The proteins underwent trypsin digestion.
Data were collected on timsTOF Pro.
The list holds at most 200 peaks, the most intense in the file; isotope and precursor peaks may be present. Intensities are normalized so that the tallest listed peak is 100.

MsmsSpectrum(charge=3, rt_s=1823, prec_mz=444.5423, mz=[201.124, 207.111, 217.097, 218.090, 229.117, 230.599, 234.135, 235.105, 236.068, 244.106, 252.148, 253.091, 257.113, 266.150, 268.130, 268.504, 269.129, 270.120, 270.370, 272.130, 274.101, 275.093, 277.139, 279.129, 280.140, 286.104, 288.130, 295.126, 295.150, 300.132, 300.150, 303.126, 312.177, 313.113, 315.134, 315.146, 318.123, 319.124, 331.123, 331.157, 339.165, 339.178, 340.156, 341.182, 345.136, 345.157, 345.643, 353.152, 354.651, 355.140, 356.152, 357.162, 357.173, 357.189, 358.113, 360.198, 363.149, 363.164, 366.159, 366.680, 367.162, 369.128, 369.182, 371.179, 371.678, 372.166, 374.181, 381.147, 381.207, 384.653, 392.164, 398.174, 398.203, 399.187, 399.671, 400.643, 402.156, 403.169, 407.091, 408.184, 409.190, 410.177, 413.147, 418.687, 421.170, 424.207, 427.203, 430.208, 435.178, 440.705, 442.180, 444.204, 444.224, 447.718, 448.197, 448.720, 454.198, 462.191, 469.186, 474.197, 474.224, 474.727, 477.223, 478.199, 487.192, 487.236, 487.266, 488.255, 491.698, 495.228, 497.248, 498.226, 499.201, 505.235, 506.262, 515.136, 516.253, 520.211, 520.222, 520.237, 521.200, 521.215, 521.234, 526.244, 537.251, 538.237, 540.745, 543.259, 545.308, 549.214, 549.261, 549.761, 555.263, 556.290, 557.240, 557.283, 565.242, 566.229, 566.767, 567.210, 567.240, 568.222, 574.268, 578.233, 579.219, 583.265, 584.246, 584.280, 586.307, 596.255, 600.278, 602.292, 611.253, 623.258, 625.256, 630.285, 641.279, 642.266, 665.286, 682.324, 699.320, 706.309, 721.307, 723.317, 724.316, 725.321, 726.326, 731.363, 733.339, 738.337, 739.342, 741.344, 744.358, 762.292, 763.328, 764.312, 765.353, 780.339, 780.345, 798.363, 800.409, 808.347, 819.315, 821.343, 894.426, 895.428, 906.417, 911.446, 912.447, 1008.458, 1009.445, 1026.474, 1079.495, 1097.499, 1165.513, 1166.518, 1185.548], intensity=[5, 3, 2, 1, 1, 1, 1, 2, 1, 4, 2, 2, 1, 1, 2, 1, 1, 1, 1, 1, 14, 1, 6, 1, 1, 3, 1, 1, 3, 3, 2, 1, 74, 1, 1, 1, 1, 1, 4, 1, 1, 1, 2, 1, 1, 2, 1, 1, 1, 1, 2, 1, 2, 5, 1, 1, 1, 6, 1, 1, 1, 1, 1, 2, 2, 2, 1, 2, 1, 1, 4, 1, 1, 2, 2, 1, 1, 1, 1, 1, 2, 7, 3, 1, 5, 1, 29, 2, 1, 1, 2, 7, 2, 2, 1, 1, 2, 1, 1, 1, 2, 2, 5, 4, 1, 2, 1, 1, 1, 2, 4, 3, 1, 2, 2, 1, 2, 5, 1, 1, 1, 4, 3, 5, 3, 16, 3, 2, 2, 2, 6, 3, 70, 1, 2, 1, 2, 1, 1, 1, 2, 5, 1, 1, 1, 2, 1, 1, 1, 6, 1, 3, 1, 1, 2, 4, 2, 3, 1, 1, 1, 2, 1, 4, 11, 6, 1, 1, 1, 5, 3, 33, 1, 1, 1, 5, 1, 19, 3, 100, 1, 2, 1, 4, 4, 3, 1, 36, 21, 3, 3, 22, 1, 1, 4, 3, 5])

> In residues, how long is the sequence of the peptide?
Residues: 11.

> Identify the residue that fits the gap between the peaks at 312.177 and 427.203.
The two peaks differ by 115.026; this matches aspartate (D), residue mass 115.027.

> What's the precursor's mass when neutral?
It comes to 1330.605 Da, via (m/z − 1.00728) × 3.

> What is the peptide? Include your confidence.
FSADLGWQDHR
Match probability: 99%

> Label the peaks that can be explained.
798.363 -> y6, 312.177 -> y2, 555.263 -> y4, 911.446 -> y7, 741.344 -> y5, 427.203 -> y3, 1026.474 -> y8, 912.447 -> y7 iso1, 538.237 -> y4-NH3, 274.101 -> internal SAD, 724.316 -> y5-NH3, 410.177 -> y3-NH3, 725.321 -> y5-NH3 iso1, 549.261 -> y9 2+, 357.189 -> internal LGW, 421.170 -> b4, 201.124 -> internal DL-CO, 894.426 -> y7-NH3, 244.106 -> internal GW, 295.150 -> y2-NH3, 1008.458 -> y8-H2O, 207.111 -> a2, 549.761 -> y9 2+ iso1, 1009.445 -> y8-NH3, 537.251 -> y4-H2O, 895.428 -> y7-NH3 iso1, 780.345 -> y6-H2O, 540.745 -> y9-NH3 2+, 253.091 -> internal DH, 505.235 -> y8-NH3 2+, 371.179 -> y5 2+, 409.190 -> y3-H2O, 372.166 -> internal GWQ, 516.253 -> b5-H2O, 217.097 -> b2-H2O, 447.718 -> y7-NH3 2+, 371.678 -> y5 2+ iso1, 235.105 -> b2, 726.326 -> y5-NH3 iso2, 269.129 -> y4-H2O 2+, 229.117 -> internal DL, 1097.499 -> y9, 1079.495 -> y9-H2O, 315.146 -> internal WQ, 487.192 -> internal GWQD, 288.130 -> b3-H2O

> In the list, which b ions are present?
b2 and b4.

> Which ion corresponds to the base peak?
The peak at m/z 798.363 comes from y6, that is, the last 6 residues (GWQDHR), charge 1+.

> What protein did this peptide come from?
TonB-dependent receptor (CCNA_03023, A0A0H3CAJ6), residues 250 to 260.

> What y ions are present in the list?
y2, y3, y4, y5, y6, y7, y8 and y9.